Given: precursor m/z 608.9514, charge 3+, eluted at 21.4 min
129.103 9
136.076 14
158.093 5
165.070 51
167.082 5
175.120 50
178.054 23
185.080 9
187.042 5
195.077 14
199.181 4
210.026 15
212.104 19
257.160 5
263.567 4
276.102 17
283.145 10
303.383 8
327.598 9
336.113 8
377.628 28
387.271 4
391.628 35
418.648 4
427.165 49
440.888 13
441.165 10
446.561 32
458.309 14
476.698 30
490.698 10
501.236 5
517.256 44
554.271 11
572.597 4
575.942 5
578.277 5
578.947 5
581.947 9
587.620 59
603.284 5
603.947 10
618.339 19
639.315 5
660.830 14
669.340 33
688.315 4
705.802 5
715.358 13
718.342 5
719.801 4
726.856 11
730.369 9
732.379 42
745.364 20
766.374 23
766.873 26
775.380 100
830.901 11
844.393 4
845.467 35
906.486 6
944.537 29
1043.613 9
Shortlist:
- M(ox)QPDQQVVINC(cam)AIVR with a calcium ion in place of two protons (+37.947 Da) (unlocalised), 0.90
From protein: Vasodilator-stimulated phosphoprotein (VASP, P50552) | Observed mass: 1823.832 Da
Peak identities:
175.120	y1
387.271	y3
458.309	y4
618.339	y5
732.379	y6
845.467	y7
944.537	y8
1043.613	y9
726.856	y12++
775.380	y13++
517.256	y13+++
276.102	b2
158.093	y1-NH3
257.160	y2-NH3
715.358	y6-NH3
718.342	y12-NH3++
766.374	y13-H2O++
766.873	y13-NH3++
830.901	y14-NH3++
212.104	b2-CH4SO
587.620	precursor-CH4SO+++
603.284	precursor-NH3+++

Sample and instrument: Taxonomy: Homo sapiens. The study maps ubiquitination sites on the actin polymerase VASP. Myc-tagged human VASP was expressed in HEK293 cells treated with the proteasome inhibitor MG-132, immunoprecipitated, gel-purified and digested with ArgC or trypsin to identify ubiquitinated lysines. Recorded for this sample: strain: HEK293; material: immunoprecipitated Myc-VASP gel band; genotype: overexpression of Myc-tagged human VASP; treatment: MG-132; dose: 10 µM; time: 1 h; extract: Myc immunoprecipitation. Protease for the digest: trypsin. Instrument: Q Exactive HF (fragmentation by HCD).